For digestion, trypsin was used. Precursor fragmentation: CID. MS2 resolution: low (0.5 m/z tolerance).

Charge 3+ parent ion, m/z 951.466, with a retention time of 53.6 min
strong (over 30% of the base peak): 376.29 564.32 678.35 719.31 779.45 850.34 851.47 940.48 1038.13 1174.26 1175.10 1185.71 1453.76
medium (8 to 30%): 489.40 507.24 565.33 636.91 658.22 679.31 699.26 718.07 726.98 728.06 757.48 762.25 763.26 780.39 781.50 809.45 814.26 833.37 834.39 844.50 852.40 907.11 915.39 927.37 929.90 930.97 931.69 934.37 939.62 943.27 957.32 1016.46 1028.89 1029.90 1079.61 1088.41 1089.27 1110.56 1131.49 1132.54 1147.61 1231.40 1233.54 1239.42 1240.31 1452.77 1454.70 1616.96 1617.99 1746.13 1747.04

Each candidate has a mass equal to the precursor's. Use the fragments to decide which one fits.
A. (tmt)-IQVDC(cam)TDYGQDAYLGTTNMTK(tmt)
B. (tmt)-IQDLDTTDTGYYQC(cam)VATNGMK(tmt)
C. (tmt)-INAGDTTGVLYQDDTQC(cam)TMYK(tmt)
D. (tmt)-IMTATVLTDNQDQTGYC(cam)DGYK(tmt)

B, (tmt)-IQDLDTTDTGYYQC(cam)VATNGMK(tmt). b and y ions that find a matching peak: 1 for A, 12 for B, 2 for C and 2 for D.

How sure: secure, 99%
Marked peaks:
- 376.29: y1
- 779.45: y5
- 850.34: y6
- 564.32: y3
- 678.35: y4
- 1452.77: b11
- 726.98: b11²⁺
- 915.39: b6
- 1131.49: b8
- 507.24: y2
- 780.39: y5+i
- 1239.42: b20²⁺
- 1016.46: b7
- 679.31: y4+i
- 718.07: b11-H2O²⁺
- 1132.54: b8+i
- 489.40: y2-H2O
- 1088.41: b17²⁺